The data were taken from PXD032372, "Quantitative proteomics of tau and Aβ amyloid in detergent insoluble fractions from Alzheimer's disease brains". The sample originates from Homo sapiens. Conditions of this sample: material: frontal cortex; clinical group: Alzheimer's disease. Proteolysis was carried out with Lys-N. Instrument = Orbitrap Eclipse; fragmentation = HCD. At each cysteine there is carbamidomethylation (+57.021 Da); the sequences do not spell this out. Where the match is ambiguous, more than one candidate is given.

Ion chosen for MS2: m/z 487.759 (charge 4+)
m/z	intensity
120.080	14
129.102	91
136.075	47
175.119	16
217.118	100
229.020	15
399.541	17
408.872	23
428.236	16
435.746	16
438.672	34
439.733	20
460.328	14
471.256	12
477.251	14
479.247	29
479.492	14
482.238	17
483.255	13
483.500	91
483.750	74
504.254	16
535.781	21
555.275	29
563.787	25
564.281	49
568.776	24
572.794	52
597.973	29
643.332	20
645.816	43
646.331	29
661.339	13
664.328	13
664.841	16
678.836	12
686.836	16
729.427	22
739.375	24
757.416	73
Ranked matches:
#1 KRRELEEETNAFNRR (0.99)
Backbone bonds with an ion: 6 of 14; Precursor neutral mass: 1947.007 Da; Order not fixed by the main ion series: K1-R2, R3-E6, T9-N10, A11-R14
Explained peaks: 120.080 F immonium, 175.119 y1, 428.236 y3-17, 439.733 y7(2+), 471.256 b7(2+), 483.255 precursor-18(4+), 483.500 precursor-17(4+), 483.750 precursor-17(4+)+i, 504.254 y8(2+), 535.781 b8(2+), 555.275 y13(3+), 568.776 y9(2+), 643.332 b10(2+)